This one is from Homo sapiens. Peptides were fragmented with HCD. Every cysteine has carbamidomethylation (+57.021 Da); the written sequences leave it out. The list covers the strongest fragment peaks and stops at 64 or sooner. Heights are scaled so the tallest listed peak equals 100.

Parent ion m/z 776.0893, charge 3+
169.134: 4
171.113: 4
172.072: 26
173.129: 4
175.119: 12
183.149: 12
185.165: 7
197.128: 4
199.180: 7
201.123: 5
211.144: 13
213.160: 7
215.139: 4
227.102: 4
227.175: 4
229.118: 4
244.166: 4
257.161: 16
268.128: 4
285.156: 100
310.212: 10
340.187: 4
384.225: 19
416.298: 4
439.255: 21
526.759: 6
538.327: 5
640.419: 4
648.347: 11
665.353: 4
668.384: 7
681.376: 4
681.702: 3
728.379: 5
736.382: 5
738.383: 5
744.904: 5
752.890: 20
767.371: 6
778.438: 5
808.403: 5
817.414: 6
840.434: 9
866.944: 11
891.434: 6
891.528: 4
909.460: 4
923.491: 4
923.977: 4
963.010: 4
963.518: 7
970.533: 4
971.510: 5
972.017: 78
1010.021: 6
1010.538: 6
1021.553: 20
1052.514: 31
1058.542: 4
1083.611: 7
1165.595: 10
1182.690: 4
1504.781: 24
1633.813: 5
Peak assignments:
169.13  int VP-CO
171.11  int GI
172.07  b2
175.12  y1
183.15  int PI-CO
185.17  int IV-CO
197.13  int VP
199.18  int IL-CO
201.12  int VE-CO
211.14  int PI
213.16  int IV
227.10  int EP
227.18  int IL
229.12  int VE
257.16  a3
268.13  b3-NH3
285.16  b3
310.21  int IVP
340.19  int PEI
384.23  b4
416.30  y3
439.26  int PIVE
526.76  y9^2
665.35  int PIVEPE
668.38  y5
752.89  y13^2
808.40  y14-H2O^2
817.41  y14^2
840.43  y7
866.94  y15^2
923.49  y16^2
963.01  y17-H2O^2
963.52  y17-H2O^2 isotope
972.02  y17^2
1021.55  y18^2
1052.51  y9
1165.60  y10
1504.78  y13
1633.81  y14
Match: NGIVPIVEPEILPDGDHDLKR
Reliability: 99%
Other candidates: n/a
Modified residues: none
Elemental formula: C103H168N28O33
Mass error: +5.7 ppm
Matched intensity: 82%
Cleavages seen: 13 of 20
Measured neutral mass: 2325.246 Da
Order taken from the database: N1-G2, P9-I11, P13-D14, G15-D16, H17-D18, L19-K20